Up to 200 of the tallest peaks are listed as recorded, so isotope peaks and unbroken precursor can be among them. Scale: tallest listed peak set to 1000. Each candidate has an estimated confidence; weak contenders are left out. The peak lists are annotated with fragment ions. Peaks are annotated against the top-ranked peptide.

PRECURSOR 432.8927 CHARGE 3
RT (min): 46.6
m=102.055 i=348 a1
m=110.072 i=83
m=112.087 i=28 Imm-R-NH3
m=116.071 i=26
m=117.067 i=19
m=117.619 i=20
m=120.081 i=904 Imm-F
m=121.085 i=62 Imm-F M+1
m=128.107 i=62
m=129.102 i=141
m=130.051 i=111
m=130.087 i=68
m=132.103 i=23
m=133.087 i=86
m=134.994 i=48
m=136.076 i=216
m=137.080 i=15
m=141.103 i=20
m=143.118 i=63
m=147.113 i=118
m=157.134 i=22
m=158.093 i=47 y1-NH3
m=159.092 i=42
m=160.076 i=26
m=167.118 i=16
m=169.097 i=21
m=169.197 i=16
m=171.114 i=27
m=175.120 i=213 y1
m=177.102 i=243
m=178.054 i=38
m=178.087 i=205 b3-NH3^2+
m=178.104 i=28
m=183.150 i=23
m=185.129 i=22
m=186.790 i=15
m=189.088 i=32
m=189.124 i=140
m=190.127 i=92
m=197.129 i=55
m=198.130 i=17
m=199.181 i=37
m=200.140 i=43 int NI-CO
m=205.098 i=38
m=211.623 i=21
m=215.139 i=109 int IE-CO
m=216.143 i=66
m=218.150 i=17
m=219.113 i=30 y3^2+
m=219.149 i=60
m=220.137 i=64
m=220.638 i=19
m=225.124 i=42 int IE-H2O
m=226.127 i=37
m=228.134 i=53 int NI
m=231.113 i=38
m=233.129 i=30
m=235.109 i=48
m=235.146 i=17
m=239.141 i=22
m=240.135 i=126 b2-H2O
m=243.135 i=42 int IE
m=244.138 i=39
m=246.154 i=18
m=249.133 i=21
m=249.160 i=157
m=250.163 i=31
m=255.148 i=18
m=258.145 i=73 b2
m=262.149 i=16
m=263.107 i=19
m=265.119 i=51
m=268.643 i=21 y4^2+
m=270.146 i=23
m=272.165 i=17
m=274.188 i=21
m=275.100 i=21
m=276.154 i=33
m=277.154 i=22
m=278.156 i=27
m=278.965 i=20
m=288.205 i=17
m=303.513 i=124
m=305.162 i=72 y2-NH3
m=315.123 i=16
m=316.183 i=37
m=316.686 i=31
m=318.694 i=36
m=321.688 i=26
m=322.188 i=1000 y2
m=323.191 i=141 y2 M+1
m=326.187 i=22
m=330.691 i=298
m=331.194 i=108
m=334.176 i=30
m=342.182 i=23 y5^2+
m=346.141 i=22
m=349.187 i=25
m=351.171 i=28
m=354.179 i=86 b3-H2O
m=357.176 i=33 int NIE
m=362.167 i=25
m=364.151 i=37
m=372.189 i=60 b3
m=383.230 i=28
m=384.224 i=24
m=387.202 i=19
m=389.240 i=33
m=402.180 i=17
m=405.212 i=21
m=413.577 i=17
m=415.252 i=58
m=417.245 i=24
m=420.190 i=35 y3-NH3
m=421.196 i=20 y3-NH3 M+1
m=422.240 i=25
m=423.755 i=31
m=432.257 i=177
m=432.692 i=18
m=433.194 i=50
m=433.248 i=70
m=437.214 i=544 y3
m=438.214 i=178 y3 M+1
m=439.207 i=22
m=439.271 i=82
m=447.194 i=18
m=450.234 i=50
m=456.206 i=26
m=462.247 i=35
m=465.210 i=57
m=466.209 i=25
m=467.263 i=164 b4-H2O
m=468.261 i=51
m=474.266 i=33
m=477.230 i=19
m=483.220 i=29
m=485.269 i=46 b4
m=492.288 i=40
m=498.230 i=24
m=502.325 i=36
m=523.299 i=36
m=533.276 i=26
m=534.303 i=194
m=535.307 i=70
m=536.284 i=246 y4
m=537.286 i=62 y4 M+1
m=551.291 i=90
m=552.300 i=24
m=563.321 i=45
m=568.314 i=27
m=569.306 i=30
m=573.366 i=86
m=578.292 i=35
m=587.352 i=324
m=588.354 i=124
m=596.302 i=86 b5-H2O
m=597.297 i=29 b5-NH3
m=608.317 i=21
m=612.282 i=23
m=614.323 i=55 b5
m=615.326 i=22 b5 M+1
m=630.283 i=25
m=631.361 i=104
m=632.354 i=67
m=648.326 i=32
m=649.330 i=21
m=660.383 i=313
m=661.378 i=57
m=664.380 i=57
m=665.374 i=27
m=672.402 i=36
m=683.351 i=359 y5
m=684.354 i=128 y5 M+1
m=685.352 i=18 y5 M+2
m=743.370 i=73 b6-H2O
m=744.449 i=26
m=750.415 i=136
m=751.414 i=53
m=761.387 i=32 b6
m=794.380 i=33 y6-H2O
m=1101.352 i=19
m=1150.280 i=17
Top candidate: EKNIEFVDFR (prob. 99%)
Modified residues: none
Formula: C59H89N15O18
Precursor mass error: +4.1 ppm
Explained intensity: 45%
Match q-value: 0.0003
Stretches of unproven order: E1-K2

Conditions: This sample is of Cohnella sp. origin. Experimental condition: strain: 56 VKM B-36720; genome: JAZDQE000000000; material: culture supernatant (secretome); extract: in-gel tryptic digest. Proteins were subjected to digestion with trypsin. The mass spectrometer used was Q Exactive HF, with HCD as the fragmentation method.